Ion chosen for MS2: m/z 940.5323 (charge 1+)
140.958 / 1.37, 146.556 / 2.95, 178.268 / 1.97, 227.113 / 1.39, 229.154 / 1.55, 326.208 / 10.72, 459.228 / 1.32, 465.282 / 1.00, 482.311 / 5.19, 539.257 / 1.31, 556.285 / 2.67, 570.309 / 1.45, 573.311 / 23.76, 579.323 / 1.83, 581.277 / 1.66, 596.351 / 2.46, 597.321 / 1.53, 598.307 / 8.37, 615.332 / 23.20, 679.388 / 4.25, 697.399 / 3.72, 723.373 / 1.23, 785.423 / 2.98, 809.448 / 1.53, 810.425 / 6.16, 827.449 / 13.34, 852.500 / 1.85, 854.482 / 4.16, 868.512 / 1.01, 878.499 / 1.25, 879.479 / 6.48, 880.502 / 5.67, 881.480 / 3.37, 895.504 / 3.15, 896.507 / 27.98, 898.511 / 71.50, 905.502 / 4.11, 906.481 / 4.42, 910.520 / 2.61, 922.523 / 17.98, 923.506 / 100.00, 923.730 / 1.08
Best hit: SRTNRPPL, probability 99%
Modifications: none | Chemical formula: C39H69N15O12 | Bond coverage: 6 of 7 | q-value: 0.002 | Protein's organism: Homo sapiens | Measured neutral mass: 939.525 Da
Fragment matches: y(2) (229.15), y(3) (326.21), b(4) (459.23), y(4)-NH3 (465.28), y(4) (482.31), y(5)-NH3 (579.32), y(5) (596.35), b(5)-H2O (597.32), b(5)-NH3 (598.31), b(5) (615.33), y(6)-H2O (679.39), y(6) (697.40), b(7) (809.45), parent-H2O (922.52), parent-NH3 (923.51)

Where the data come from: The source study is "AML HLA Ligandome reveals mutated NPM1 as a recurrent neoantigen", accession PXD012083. Organism(s): Homo sapiens. These peptides were analyzed without prior protease digestion. How were the ions fragmented? By HCD.